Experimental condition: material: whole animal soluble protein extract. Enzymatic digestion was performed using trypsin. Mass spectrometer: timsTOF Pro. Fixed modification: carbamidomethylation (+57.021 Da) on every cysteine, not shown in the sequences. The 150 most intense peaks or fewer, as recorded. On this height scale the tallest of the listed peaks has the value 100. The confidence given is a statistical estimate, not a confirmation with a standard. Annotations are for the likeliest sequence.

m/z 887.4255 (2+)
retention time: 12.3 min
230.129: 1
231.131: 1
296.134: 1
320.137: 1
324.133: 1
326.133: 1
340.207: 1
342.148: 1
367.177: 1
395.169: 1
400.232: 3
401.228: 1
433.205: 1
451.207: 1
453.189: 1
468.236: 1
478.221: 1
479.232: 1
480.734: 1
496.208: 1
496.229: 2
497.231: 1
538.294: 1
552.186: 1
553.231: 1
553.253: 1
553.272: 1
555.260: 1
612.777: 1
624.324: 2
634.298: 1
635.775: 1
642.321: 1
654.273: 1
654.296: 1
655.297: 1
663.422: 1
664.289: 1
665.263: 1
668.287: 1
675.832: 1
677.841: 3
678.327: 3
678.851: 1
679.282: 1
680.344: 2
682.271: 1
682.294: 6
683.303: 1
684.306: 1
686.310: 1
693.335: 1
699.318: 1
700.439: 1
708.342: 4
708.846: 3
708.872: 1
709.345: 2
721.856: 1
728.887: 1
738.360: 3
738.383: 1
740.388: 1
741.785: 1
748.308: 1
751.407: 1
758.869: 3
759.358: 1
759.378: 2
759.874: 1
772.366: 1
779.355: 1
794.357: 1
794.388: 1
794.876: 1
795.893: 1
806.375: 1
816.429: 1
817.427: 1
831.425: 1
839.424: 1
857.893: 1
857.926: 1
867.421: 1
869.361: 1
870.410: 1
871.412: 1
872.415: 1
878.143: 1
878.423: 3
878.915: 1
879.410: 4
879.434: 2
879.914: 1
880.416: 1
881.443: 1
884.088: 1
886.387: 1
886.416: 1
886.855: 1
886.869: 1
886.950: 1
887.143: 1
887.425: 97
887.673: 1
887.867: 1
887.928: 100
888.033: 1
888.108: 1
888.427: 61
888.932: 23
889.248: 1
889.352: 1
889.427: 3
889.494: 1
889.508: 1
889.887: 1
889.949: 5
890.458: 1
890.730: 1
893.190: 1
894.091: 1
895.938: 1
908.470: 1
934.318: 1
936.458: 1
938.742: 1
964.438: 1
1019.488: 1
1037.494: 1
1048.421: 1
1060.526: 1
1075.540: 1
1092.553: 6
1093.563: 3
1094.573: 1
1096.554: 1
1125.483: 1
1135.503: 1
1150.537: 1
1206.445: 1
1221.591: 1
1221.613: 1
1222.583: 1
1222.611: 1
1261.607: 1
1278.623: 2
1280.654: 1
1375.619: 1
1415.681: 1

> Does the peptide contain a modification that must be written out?
No modifications to list.

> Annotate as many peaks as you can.
y3 400.232
y5 624.324
y6 738.360
y8 908.470
y10 1092.553
y11 1221.591
y12 1278.623
y13 1415.681
y13^2+ 708.342
y14^2+ 758.869
y15^2+ 794.388
b4 496.229
b5 553.253
b6 682.294
b7 779.355
b11 1150.537
y10-NH3 1075.540
y12-NH3 1261.607
b4-H2O 478.221
b6-H2O 664.289
a2 230.129
a4 468.236
precursor-H2O^2+ 878.423
precursor^2+ 887.425
THG internal 296.134
HGE internal 324.133
b6 isotope 683.303
y13^2+ isotope 708.846
y13^2+ 2nd isotope 709.345
y14^2+ isotope 759.378
y14^2+ 2nd isotope 759.874
precursor^2+ isotope 887.928
precursor^2+ 2nd isotope 888.427
precursor^2+ 3rd isotope 888.932
y10 isotope 1093.563
y10 2nd isotope 1094.573

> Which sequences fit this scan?
WATHGEPSAVNSHPQR
Confidence: 99%